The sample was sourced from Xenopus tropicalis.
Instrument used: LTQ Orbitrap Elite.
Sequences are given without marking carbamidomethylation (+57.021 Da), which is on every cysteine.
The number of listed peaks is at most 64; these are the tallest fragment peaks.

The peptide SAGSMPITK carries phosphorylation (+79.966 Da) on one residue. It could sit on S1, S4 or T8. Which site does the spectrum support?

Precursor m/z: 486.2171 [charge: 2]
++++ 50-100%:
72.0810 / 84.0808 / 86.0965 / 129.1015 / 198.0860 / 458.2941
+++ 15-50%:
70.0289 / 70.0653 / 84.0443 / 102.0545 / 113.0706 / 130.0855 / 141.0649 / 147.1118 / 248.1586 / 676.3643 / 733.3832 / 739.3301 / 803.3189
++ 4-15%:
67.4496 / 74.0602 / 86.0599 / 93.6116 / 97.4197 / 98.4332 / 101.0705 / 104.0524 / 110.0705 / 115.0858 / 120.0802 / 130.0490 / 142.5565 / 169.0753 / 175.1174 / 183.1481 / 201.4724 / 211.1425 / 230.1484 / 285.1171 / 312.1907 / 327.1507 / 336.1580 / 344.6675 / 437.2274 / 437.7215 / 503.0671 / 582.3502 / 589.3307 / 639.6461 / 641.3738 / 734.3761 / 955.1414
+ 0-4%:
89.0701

Ion evidence (y6 at 676.3643 and y7 at 733.3832) fits S1, not S4. A modification at S1 accounts for y4 at 458.2941, y6 at 676.3643 and y7 at 733.3832, whereas one at T8 does not. Site: S1. Peptide: S[Phospho]AGSMPITK.

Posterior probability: 99%
Peak assignments: 70.0653 is immonium P, 74.0602 is immonium T, 84.0808 is immonium K-NH3, 86.0965 is immonium L/I, 104.0524 is immonium M, 129.1015 is y1-H2O, 130.0855 is y1-NH3, 141.0649 is b2-H3PO4, 147.1118 is y1, 183.1481 is int PI-CO, 198.0860 is b3-H3PO4, 211.1425 is int PI, 230.1484 is y2-H2O, 248.1586 is y2, 285.1171 is b4-H3PO4, 312.1907 is int PIT, 437.2274 is precursor-H3PO4 2+, 437.7215 is precursor-H3PO4 2+ 13C, 458.2941 is y4, 589.3307 is y5, 676.3643 is y6, 733.3832 is y7, 734.3761 is y7 13C